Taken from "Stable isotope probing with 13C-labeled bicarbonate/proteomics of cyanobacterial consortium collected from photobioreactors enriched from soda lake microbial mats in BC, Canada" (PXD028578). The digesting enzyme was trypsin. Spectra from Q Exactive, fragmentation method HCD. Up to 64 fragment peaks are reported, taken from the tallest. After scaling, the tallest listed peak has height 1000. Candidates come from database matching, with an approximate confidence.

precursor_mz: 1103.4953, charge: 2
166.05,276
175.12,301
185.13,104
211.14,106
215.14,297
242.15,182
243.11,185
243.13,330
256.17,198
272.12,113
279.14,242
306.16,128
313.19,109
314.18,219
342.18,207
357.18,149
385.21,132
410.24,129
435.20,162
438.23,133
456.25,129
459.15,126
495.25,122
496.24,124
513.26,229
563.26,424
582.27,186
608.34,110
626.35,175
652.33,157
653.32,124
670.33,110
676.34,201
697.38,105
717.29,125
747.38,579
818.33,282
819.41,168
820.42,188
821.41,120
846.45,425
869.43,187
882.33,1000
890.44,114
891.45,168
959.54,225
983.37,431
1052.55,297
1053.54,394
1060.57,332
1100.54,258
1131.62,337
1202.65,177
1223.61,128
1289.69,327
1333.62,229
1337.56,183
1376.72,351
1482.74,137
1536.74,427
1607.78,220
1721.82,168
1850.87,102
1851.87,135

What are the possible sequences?
EAALQIAGDPSGITPGDC(+57.02)SSLM(+15.99) (good)

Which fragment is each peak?
882.33	y8
983.37	y9
215.14	y2-CH4SO
818.33	y8-CH4SO
166.05	y1
279.14	y2
513.26	b5
256.17	int AAL
869.43	b9
1337.56	y13
242.15	int IAG
626.35	b6
357.18	int IAGD
385.21	b4
456.25	int PSGIT
1223.61	b13
496.24	b5-NH3
495.25	b5-H2O
272.12	b3
608.34	b6-H2O
313.19	int ALQ
697.38	b7

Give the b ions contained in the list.
b3, b4, b5, b6, b7, b9 and b13.

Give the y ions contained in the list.
y1, y2, y8, y9 and y13.

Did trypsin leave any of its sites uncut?
None present.